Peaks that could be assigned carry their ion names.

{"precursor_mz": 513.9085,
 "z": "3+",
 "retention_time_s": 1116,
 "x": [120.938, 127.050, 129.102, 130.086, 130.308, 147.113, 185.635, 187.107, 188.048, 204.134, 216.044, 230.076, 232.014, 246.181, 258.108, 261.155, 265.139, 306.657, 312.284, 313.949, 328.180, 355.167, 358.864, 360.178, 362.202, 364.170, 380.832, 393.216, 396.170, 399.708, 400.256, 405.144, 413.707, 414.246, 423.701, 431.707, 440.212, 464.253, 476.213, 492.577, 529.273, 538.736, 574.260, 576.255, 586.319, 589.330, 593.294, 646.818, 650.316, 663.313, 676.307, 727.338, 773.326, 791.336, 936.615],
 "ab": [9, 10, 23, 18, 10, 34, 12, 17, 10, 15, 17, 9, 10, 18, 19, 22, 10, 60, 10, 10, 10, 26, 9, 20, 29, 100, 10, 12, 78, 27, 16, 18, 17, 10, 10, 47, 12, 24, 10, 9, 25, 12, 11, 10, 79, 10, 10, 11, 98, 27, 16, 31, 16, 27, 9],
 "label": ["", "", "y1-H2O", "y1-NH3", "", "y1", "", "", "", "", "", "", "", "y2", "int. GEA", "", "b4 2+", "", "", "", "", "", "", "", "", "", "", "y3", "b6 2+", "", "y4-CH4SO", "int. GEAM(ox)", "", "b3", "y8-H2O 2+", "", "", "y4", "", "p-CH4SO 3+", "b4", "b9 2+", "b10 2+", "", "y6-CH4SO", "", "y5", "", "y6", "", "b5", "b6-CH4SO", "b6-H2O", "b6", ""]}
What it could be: {"RKEDM(ox)DVGEAM(ox)VK": "99%"}
Modifications: oxidation on M5 and oxidation on M11
Formula: C61H106N18O24S2
Calculated monoisotopic mass: 1538.7069 Da
Share of listed intensity explained: 51%
Protein match: Bms1-type G domain-containing protein (AXG93_3265s1030, A0A176VMA5)
Organism: Marchantia polymorpha
Probable second peptide in the scan: GGDQQHAQQNLTGGK (3+), giving y2 204.134, b3 230.076, y3 261.155, y4 362.202, y6 589.330

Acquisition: Organism of origin: Marchantia polymorpha. Protease used: trypsin. Mass spectrometer: Orbitrap Exploris 480. Fragmentation method: HCD.